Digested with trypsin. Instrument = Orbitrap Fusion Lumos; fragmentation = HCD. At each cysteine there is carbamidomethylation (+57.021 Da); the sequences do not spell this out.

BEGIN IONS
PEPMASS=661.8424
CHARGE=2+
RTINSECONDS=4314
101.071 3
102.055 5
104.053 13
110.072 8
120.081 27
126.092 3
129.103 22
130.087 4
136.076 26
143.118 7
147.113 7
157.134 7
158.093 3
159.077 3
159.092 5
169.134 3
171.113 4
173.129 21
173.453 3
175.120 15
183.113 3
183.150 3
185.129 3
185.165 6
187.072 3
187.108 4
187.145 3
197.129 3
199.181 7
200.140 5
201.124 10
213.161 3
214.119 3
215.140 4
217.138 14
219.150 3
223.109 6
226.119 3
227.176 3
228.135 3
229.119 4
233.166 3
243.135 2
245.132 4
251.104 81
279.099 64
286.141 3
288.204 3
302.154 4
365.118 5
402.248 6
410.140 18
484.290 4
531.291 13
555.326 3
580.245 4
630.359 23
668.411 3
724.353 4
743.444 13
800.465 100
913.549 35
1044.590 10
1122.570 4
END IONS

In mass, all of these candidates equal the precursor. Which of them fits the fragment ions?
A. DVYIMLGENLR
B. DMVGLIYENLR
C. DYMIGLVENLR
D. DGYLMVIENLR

Answer: C
How many b and y ions does each candidate match? 4 for A, 4 for B, 12 for C and 6 for D.

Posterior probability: 99%
Fragment annotation: y7 800.465, a2 251.104, b2 279.099, y8 913.549, imm. Y 136.076, y5 630.359, b3 410.140, y1 175.120, int. MI-CO 217.138, imm. M 104.053, y6 743.444, y4 531.291, int. VE-CO 201.124, y9 1044.590, int. IG-CO 143.118, y3 402.248, int. LV-CO 185.165, imm. E 102.055, int. NL-CO 200.140, int. MI 245.132, int. IG 171.113, int. VE 229.119, int. MIG 302.154, b5 580.245, y1-NH3 158.093, int. NL 228.135, int. LV 213.161, y2 288.204